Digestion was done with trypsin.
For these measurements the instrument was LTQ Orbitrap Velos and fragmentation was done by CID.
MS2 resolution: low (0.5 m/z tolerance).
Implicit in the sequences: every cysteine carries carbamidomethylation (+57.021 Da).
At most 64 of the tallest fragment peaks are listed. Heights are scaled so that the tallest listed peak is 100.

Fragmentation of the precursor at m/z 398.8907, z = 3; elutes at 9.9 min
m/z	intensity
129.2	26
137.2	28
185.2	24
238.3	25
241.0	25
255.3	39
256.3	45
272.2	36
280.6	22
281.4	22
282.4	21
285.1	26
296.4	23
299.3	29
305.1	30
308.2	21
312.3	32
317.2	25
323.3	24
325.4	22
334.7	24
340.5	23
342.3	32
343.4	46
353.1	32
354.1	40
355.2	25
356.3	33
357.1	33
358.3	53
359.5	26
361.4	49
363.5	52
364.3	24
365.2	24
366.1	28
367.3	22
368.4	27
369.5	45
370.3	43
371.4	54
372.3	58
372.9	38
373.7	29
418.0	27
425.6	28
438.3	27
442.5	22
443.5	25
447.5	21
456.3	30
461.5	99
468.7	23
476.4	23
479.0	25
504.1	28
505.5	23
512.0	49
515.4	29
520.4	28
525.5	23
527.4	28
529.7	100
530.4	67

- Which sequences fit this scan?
  K(+8)HHQEALSTK(+8) (near certain)

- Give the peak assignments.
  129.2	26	unknown
137.2	28	unknown
185.2	24	unknown
238.3	25	unknown
241.0	25	unknown
255.3	39	unknown
256.3	45	y2
272.2	36	unknown
280.6	22	unknown
281.4	22	unknown
282.4	21	unknown
285.1	26	unknown
296.4	23	unknown
299.3	29	unknown
305.1	30	unknown
308.2	21	unknown
312.3	32	unknown
317.2	25	unknown
323.3	24	unknown
325.4	22	unknown
334.7	24	b5++
340.5	23	unknown
342.3	32	unknown
343.4	46	y3
353.1	32	unknown
354.1	40	unknown
355.2	25	unknown
356.3	33	unknown
357.1	33	unknown
358.3	53	unknown
359.5	26	unknown
361.4	49	unknown
363.5	52	unknown
364.3	24	unknown
365.2	24	unknown
366.1	28	unknown
367.3	22	unknown
368.4	27	unknown
369.5	45	unknown
370.3	43	unknown
371.4	54	unknown
372.3	58	unknown
372.9	38	unknown
373.7	29	unknown
418.0	27	unknown
425.6	28	unknown
438.3	27	unknown
442.5	22	unknown
443.5	25	unknown
447.5	21	unknown
456.3	30	y4
461.5	99	y8++
468.7	23	unknown
476.4	23	unknown
479.0	25	unknown
504.1	28	unknown
505.5	23	unknown
512.0	49	unknown
515.4	29	unknown
520.4	28	unknown
525.5	23	unknown
527.4	28	y5
529.7	100	unknown
530.4	67	unknown